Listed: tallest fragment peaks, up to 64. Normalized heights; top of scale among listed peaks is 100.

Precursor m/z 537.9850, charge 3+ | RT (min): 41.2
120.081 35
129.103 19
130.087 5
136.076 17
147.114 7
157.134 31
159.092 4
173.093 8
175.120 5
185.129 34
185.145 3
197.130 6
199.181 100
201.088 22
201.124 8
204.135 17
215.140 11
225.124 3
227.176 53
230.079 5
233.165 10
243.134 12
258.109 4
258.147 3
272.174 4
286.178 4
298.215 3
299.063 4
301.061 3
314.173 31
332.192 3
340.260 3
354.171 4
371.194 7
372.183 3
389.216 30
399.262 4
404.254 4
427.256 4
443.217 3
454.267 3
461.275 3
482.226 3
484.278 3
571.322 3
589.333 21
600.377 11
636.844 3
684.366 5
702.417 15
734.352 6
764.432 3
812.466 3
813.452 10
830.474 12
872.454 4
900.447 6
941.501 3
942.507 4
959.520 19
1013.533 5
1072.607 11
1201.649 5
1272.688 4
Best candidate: ILLAELEQLK(lac)GQGK, 75%
Precursor neutral mass: 1610.933 Da
Peaks accounted for:
- y1 +K, 147.11
- y2 +G, 204.14
- y3 +Q, 332.19
- y4 +G, 389.22
- y5 +K(lac), 589.33
- y6 +L, 702.42
- y7 +Q, 830.47
- y8 +E, 959.52
- y9 +L, 1072.61
- y10 +E, 1201.65
- y11 +A, 1272.69
- y11^2+, 636.84
- b2 +IL, 227.18
- b3 +L, 340.26
- y1-18, 129.10
- y1-17, 130.09
- y7-17, 813.45
- y8-18, 941.50
- a2, 199.18
- internal-LA-28, 157.13
- internal-AE-28, 173.09
- internal-LA, 185.13
- internal-AE, 201.09
- internal-EL-28, 215.14
- internal-EL-18, 225.12
- internal-EL, 243.13
- internal-EQ, 258.11
- internal-K(lac)G, 258.15
- internal-LLA, 298.22
- internal-LAE, 314.17
- internal-LEQ, 371.19
- internal-LLAE, 427.26
- internal-AELE, 443.22
- internal-LEQL, 484.28
- y8-18 13C, 942.51

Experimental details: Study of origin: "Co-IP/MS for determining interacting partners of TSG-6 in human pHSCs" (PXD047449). Source species: Homo sapiens. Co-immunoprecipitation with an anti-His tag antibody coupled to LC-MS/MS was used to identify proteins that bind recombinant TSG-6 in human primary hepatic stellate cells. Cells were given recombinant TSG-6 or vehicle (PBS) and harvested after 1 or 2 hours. Sample details: material: primary hepatic stellate cells; treatment: recombinant His-tagged TSG-6; time: 2 h; extract: anti-His tag co-immunoprecipitation. The digest was prepared with trypsin. Fragment spectra were generated by HCD and measured on Orbitrap Fusion.